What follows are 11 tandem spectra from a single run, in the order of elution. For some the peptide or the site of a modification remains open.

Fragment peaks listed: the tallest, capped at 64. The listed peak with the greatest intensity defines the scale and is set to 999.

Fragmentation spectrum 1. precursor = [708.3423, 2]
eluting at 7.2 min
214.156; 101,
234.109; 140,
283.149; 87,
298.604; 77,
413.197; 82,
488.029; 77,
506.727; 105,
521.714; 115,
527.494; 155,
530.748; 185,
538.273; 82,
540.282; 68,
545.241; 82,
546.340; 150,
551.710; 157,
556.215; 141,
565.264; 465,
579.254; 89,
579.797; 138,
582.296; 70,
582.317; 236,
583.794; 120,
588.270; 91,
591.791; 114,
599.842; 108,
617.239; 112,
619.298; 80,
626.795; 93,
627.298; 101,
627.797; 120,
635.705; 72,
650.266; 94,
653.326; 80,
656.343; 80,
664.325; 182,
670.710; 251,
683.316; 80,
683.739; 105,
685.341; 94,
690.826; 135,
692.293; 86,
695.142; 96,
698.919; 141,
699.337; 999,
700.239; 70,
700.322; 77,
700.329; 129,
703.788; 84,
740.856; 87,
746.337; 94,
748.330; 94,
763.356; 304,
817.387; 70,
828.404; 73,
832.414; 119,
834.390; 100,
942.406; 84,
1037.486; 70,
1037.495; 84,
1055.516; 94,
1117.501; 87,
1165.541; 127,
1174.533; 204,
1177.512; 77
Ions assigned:
ion	m/z
a2	214.156
y3	234.109
y11++	530.748
b6-NH3	565.264
y13-NH3++	579.254
b6	582.296
b12++	591.791
b13-NH3++	626.795
b13-NH3++ M+1	627.298
b13-NH3++ M+2	627.797
b7	653.326
prec-H2O++	699.337
y8-NH3	746.337
y8	763.356
y9	834.390
b11-NH3	1037.486
y12	1117.501
b12-NH3	1165.541
y13	1174.533
ID: QIGGPEAGKSEQSGA
Probability correct: 90%
Explained intensity: 42%; Organism: Mus musculus; Residues whose order the peaks leave open: Q1-I2, P5-E6, G8-Q12, S13-A15

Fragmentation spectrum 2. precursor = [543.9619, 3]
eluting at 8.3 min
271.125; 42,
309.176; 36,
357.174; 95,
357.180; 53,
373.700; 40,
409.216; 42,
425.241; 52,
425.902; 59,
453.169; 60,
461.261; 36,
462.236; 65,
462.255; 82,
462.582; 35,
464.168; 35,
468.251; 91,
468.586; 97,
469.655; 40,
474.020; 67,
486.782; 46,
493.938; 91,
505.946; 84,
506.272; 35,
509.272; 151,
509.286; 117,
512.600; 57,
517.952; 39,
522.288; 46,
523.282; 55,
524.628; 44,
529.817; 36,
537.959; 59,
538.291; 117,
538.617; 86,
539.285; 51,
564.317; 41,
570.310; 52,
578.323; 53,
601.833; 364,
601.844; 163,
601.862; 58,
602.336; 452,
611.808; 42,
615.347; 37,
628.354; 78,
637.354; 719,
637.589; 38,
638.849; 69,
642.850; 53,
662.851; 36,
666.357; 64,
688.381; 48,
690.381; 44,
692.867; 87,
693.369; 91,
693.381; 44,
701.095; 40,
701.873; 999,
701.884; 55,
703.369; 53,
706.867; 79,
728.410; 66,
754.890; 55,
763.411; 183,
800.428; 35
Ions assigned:
ion	m/z
b3	357.174
y7++	409.216
y13+++	468.251
y13+++ M+1	468.586
y14+++	505.946
y9++	529.817
prec-H2O+++	537.959
prec-NH3+++	538.291
y10-H2O++	564.317
y5-NH3	570.310
y11++	601.833
y11++ M+1	602.336
y12-H2O++	628.354
y12++	637.354
y6	688.381
b13++	692.867
y13-NH3++	693.369
y13++	701.873
ID: NLEAGSLKETRANRA
Probability correct: 99%
Explained intensity: 56%; Organism: Mus musculus; Residues whose order the peaks leave open: G5-S6, L7-K8, T10-N13, R14-A15

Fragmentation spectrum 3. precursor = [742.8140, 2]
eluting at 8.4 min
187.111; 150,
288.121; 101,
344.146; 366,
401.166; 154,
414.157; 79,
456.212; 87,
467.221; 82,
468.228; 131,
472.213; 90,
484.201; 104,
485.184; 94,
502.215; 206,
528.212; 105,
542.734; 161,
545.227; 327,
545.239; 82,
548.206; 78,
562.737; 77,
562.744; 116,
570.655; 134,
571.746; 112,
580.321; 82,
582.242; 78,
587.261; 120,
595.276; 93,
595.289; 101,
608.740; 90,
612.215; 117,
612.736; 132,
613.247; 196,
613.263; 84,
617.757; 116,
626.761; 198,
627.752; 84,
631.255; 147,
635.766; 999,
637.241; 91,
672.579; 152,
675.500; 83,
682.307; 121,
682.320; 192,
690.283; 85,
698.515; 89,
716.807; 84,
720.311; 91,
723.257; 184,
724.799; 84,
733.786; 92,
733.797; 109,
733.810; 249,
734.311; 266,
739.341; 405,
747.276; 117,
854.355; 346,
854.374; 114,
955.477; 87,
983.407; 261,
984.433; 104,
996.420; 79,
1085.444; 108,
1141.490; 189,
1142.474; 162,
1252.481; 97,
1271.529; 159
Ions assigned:
ion	m/z
a2	187.111
int(EGT)	288.121
b3	344.146
b4	401.166
y3	467.221
b5-H2O	484.201
b5	502.215
y9++	542.734
y10-NH3++	562.737
y4	595.289
b6-H2O	613.247
y11-H2O++	626.761
b6	631.255
y11++	635.766
y5	682.320
prec-H2O++	733.810
prec-NH3++	734.311
y6	739.341
y7	854.355
y8	983.407
y10	1141.490
ID: DVEGTEDGSQREY
Probability correct: 99%
Explained intensity: 51%; Organism: Mus musculus; Residues whose order the peaks leave open: D1-V2, R11-Y13

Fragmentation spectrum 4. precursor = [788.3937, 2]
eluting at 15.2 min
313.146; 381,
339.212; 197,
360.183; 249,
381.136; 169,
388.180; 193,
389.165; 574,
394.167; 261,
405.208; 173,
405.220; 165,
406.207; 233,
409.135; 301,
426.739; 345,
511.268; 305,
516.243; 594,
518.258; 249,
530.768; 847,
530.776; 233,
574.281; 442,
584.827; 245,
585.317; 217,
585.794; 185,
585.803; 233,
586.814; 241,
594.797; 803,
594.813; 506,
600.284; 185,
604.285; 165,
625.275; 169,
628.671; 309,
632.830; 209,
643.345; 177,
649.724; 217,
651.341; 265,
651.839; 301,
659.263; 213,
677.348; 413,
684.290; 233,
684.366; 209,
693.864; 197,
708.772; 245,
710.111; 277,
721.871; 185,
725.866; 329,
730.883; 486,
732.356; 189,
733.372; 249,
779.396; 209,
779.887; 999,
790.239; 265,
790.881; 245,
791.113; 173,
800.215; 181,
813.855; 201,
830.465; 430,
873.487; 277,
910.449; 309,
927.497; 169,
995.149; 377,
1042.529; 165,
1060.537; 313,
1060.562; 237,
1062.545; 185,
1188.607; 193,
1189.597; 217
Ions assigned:
ion	m/z
b3	388.180
y4	389.165
b4	516.243
y11++	530.776
y6	574.281
y12-H2O++	585.794
b11-NH3++	585.803
y12++	594.797
y13++	651.341
y13++ M+1	651.839
b14++	721.871
y11-H2O	1042.529
y11	1060.537
y12	1188.607
ID: [Gln->pyro-Glu]-QYLQSGSVRKGPTGD
Probability correct: 90%
Explained intensity: 25%; Organism: Mus musculus; Residues whose order the peaks leave open: Q1-Y2, S5-R9, K10-G11, P12-G14

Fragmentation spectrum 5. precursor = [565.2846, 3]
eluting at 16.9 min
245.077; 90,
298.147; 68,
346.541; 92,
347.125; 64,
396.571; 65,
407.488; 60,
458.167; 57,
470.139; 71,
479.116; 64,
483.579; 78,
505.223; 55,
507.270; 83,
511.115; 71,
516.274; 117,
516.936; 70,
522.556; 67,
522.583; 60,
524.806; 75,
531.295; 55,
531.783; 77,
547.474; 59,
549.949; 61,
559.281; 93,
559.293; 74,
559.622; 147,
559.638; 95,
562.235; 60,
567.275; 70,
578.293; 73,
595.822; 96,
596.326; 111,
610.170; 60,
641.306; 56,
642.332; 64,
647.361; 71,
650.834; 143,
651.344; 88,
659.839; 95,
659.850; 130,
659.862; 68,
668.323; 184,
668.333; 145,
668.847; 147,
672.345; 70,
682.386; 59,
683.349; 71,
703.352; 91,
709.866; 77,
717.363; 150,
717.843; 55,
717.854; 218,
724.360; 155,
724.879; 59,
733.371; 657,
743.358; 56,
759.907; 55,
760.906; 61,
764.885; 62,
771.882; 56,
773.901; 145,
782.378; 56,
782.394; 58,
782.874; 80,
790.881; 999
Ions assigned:
ion	m/z
b4	505.223
y8++	531.295
prec-H2O+++	559.281
y10-H2O++	659.839
y10++	668.847
b11++	724.360
y11++	733.371
b6-H2O	743.358
b12-H2O++	764.885
b12++	773.901
y12-NH3++	782.378
y12-NH3++ M+1	782.874
y12++	790.881
ID: LDEFQKKWKEDVE
Probability correct: 99%
Explained intensity: 38%; Organism: Mus musculus; Residues whose order the peaks leave open: K6-D11

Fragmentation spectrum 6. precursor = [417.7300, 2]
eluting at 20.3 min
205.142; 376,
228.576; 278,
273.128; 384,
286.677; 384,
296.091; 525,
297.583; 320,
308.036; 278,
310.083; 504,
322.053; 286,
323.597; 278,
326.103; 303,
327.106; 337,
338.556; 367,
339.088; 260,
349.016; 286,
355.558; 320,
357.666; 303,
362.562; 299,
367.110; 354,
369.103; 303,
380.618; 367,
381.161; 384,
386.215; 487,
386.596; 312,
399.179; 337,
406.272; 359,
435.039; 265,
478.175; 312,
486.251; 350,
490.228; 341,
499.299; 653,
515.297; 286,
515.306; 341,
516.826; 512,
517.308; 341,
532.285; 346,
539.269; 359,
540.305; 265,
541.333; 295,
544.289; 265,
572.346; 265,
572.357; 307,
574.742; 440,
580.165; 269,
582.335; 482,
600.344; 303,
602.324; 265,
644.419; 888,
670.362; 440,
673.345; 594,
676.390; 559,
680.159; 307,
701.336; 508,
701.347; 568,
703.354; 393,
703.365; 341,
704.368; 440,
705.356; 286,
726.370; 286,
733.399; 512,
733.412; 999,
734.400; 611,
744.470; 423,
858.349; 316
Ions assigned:
ion	m/z
b4	386.215
b5	499.299
b6-H2O	582.335
b6	600.344
y6	676.390
b7	703.354
y7	733.399
ID: TGARLTCL
Probability correct: 90%
Explained intensity: 14%; Organism: Mus musculus; Residues whose order the peaks leave open: A3-R4

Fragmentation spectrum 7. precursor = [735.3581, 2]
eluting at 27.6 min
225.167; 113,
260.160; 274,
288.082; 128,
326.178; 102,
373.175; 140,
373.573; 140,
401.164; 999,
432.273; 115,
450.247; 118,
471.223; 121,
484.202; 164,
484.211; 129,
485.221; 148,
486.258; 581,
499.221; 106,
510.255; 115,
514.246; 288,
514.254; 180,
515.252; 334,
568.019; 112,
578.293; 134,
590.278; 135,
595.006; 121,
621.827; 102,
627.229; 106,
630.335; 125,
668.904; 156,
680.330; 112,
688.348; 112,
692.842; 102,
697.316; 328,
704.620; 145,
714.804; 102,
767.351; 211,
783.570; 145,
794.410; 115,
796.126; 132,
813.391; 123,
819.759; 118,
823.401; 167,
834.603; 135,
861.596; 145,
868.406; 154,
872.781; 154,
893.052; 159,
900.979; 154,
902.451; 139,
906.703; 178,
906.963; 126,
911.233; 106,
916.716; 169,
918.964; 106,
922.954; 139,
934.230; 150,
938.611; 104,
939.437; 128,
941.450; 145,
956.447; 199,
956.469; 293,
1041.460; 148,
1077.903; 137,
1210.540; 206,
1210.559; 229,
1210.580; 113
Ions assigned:
ion	m/z
y2	260.160
int(DGD)	288.082
b4	401.164
int(QENV)	471.223
int(PEQE)	484.202
a5	486.258
b5	514.254
int(PEQENV)	697.316
b8	868.406
y8-NH3	939.437
y8	956.469
b11	1210.559
ID: LDGDLPEQENVLQ
Probability correct: 90%
Explained intensity: 33%; Organism: Mus musculus; Residues whose order the peaks leave open: L1-D4, P6-Q8, E9-V11, L12-Q13

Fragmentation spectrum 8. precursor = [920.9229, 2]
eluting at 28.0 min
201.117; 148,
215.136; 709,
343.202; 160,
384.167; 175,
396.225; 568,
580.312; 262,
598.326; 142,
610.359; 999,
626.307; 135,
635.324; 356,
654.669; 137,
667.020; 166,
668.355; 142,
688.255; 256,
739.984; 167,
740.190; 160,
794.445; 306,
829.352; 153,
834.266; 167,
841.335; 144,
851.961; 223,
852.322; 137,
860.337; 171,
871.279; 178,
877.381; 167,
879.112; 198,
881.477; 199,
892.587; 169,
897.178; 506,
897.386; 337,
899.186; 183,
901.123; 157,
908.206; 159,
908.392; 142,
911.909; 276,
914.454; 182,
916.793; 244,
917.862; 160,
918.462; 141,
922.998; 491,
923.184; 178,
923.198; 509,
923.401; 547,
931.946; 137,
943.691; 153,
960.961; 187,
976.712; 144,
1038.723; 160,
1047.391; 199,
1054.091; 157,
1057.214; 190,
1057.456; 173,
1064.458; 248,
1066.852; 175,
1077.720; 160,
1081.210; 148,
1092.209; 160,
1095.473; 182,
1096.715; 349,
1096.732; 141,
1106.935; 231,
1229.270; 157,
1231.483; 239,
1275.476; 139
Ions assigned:
ion	m/z
y2	215.136
y3	343.202
int(PGLQ)	396.225
int(PSPGLQ)	580.312
y6	610.359
b5	688.255
y8	794.445
y9	881.477
prec-H2O++	911.909
b10	1047.391
b12	1231.483
ID: EWNEEGAGSSPSPGLQPV
Probability correct: 90%
Explained intensity: 28%; Organism: Mus musculus; Residues whose order the peaks leave open: E1-E5, G6-S9, P11-S12, P13-L15, P17-V18

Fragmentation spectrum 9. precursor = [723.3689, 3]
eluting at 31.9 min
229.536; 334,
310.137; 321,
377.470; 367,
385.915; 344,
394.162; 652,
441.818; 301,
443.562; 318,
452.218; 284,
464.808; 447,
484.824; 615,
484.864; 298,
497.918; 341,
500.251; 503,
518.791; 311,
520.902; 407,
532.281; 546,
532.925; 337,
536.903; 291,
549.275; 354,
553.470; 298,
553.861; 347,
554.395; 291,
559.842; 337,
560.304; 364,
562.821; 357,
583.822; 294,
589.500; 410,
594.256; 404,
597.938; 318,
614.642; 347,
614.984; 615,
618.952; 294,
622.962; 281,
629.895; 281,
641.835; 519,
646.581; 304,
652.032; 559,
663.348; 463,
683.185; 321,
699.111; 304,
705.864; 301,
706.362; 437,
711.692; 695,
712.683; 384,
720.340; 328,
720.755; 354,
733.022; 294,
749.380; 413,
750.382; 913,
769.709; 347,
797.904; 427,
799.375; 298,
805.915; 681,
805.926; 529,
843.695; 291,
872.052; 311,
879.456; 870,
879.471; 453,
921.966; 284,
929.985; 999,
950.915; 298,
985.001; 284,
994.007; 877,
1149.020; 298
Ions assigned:
ion	m/z
y2	310.137
y3-NH3	394.162
b10++	518.791
b12++	641.835
b13++	705.864
b13++ M+1	706.362
b14++	749.380
b15++	805.915
b16++	879.456
b17++	929.985
b18-H2O++	985.001
b18++	994.007
ID: ALVKRQADGPDMQSLFTQY
Probability correct: 90%
Explained intensity: 25%; Organism: Mus musculus; Residues whose order the peaks leave open: A1-P10, D11-M12

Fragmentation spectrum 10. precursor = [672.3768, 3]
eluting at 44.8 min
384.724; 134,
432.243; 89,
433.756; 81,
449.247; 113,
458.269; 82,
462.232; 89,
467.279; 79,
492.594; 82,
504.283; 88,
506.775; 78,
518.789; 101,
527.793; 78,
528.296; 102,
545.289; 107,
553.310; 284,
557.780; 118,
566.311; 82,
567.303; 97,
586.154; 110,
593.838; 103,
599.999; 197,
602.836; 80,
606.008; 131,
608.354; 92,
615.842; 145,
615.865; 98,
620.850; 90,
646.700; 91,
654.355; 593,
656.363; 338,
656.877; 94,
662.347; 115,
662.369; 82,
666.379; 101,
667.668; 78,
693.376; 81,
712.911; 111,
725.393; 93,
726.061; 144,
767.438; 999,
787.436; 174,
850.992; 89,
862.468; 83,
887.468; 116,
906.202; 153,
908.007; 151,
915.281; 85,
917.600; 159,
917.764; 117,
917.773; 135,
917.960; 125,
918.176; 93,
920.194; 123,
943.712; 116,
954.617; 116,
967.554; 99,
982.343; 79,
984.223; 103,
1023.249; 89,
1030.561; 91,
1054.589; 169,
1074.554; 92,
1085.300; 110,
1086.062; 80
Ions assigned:
ion	m/z
y7++	433.756
y3-NH3	449.247
int(LDKF)	504.283
y9-H2O++	518.789
y9++	527.793
y9++ M+1	528.296
y4	553.310
b11-H2O++	566.311
b12-H2O++	615.842
y11++	620.850
y5	654.355
y12++	656.363
prec-H2O+++	666.379
y13++	712.911
y6	767.438
b8	862.468
y16++	908.007
y8	967.554
b10-H2O	1030.561
y9	1054.589
ID: SLDKFLASVSTVLTSKYR
Probability correct: 50%
Close rivals: SLDKFIASVSTVLTSKYR - 50%
Mass alone cannot separate the I and L versions.

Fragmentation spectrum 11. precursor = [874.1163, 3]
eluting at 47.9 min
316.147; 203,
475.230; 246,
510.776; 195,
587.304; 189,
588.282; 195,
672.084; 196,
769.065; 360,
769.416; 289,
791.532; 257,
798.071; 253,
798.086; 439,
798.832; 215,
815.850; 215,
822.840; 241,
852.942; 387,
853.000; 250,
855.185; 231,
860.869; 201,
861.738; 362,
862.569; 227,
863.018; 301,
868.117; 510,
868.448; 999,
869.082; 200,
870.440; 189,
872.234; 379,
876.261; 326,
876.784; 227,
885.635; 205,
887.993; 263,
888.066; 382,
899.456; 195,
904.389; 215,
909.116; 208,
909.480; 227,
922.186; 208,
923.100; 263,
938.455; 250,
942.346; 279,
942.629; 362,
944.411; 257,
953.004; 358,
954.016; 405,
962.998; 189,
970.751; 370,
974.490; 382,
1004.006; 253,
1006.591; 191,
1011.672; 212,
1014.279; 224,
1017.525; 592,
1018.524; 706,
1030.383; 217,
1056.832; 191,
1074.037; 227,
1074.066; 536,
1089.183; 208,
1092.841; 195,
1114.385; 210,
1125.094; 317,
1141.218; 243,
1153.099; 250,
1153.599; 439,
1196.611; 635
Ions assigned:
ion	m/z
b3	316.147
b6	587.304
y21+++	769.065
y15++	852.942
prec-H2O+++	868.117
prec-NH3+++	868.448
y16++	909.480
y17++	953.004
y18++	1017.525
y19++	1074.066
y21++	1153.099
y21++ M+1	1153.599
y22++	1196.611
ID: DLSGTLESIPDKLKEFGNTLEDKA
Probability correct: 90%
Explained intensity: 30%; Organism: Mus musculus; Residues whose order the peaks leave open: D1-L2, G4-T5, P10-A24

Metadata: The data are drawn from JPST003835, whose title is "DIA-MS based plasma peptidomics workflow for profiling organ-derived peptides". Sample source (organism): Mus musculus. Sample details: material: plasma; extract: endogenous peptide extract. No protease was added before measurement. Acquisition was done on timsTOF HT.